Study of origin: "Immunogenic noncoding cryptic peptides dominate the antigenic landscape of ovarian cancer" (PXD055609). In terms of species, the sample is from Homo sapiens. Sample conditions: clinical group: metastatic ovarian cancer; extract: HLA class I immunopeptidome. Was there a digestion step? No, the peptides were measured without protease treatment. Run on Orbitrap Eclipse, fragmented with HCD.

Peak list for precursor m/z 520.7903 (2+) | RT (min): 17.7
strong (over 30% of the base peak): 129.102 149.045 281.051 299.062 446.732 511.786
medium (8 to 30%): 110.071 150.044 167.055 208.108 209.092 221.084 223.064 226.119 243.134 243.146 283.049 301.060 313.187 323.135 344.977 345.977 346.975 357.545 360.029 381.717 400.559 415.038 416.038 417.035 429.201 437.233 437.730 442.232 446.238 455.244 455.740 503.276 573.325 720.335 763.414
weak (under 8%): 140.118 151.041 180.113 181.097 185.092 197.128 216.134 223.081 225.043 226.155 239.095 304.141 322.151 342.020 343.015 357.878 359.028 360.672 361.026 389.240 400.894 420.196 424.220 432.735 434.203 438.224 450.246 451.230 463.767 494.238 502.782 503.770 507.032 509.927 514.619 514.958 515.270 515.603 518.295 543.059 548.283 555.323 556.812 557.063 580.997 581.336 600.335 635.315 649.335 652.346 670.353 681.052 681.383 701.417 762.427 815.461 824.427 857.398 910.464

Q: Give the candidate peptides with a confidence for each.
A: QPNKPSKEL, probability 99%

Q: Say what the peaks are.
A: b2-H2O at 208.108, b2-NH3 at 209.092, b2 at 226.119, y2-H2O at 243.134, KPS internal at 313.187, b3-H2O at 322.151, b3-NH3 at 323.135, b7-H2O²⁺ at 381.717, y3 at 389.240, PSKE internal at 442.232, b8-H2O²⁺ at 446.238, b8-NH3²⁺ at 446.732, b4-H2O at 450.246, b4-NH3 at 451.230, b8²⁺ at 455.244, precursor-H2O²⁺ at 511.786, b5-NH3 at 548.283, y5 at 573.325, b6-NH3 at 635.315, b6 at 652.346, y6 at 701.417, b7-H2O at 762.427, b7-NH3 at 763.414, y7 at 815.461